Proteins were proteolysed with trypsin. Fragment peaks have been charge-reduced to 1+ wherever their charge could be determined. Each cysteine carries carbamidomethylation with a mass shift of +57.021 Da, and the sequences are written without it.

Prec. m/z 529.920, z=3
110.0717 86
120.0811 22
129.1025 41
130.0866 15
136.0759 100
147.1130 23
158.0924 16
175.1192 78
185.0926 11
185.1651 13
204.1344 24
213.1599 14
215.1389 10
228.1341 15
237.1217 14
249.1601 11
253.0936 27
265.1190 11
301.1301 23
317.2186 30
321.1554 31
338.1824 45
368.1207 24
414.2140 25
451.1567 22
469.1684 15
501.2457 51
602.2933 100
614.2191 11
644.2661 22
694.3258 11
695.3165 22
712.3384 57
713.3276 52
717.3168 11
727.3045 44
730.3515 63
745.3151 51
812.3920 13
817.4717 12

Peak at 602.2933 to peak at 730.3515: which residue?
The gap comes to 128.0582. The residue that fits is glutamine (Q), residue mass 128.0586.

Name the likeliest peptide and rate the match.
#1 LYHDDTLQTYYR (prob. 0.99)

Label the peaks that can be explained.
y1 +R 175.1192 | y2 +Y 338.1824 | y3 +Y 501.2457 | y4 +T 602.2933 | y5 +Q 730.3515 | b3 +LYH 414.2140 | b5 +DD 644.2661 | b6 +T 745.3151 | y1-NH3 158.0924 | y2-NH3 321.1554 | y5-H2O 712.3384 | y5-NH3 713.3276 | b6-H2O 727.3045 | a2 249.1601 | a6 717.3168 | int. TL 215.1389 | int. TY-CO 237.1217 | int. HD 253.0936 | int. TY 265.1190 | int. YH 301.1301 | int. HDD 368.1207 | int. HDDT 469.1684 | Imm-H 110.0717 | Imm-Y 136.0759

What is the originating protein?
Chromatin assembly factor 1 subunit B (LOC118264969, A0A9R0CYH8, Spodoptera frugiperda), residues 226 to 237; the same sequence is also encoded elsewhere (other genes: 2).

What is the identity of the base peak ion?
m/z: 136.0759 | Ion: Imm-Y | Description: the immonium ion of tyrosine